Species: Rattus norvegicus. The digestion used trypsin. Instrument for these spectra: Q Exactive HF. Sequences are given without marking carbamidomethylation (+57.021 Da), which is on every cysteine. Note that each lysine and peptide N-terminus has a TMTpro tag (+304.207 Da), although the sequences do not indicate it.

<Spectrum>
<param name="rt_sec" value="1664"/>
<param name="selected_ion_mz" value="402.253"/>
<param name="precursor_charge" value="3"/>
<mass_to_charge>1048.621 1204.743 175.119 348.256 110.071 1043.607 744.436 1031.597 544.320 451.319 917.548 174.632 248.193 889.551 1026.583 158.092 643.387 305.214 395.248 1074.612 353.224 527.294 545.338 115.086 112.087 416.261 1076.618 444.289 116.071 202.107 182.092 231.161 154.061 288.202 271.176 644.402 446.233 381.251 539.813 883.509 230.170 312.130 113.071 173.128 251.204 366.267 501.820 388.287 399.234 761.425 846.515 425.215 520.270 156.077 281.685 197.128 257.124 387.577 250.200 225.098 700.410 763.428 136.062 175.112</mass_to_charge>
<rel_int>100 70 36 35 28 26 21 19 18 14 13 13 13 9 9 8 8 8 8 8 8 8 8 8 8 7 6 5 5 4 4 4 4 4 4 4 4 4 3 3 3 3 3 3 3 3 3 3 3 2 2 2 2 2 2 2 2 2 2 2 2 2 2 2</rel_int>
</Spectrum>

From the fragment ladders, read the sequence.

A precursor at m/z 402.253 with charge 3+ means a neutral mass of 1203.737 Da.

Starting from water plus a proton (19.018), the y series reads from the C-terminus:
y1 175.119: +156.101 = R
y2 288.202: +113.083 = L/I
y3 416.261: +128.059 = Q
y4 544.320: +128.059 = Q
y5 643.387: +99.067 = V
y6 744.436: +101.049 = T
The last y ion falls 460.31 short of MH+, which corresponds to R with the terminal +304.21

With a calculated mass of 1203.737 Da, RTVQQLR is the matched peptide. The steps do not tell L from I, so the letters chosen there are not shown by the ladders.

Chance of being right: 0.99
Ion assignments:
  175.119 y(1)
  288.202 y(2)
  416.261 y(3)
  544.320 y(4)
  643.387 y(5)
  744.436 y(6)
  231.161 b(1)^2+
  281.685 b(2)^2+
  395.248 b(4)^2+
  917.548 b(5)
  158.092 y(1)-NH3
  271.176 y(2)-NH3
  399.234 y(3)-NH3
  527.294 y(4)-NH3
  545.338 b(2)-NH3
  644.402 b(3)-NH3
  889.551 a(5)
  1204.743 p
  112.087 imm. R-NH3
  305.214 whole tag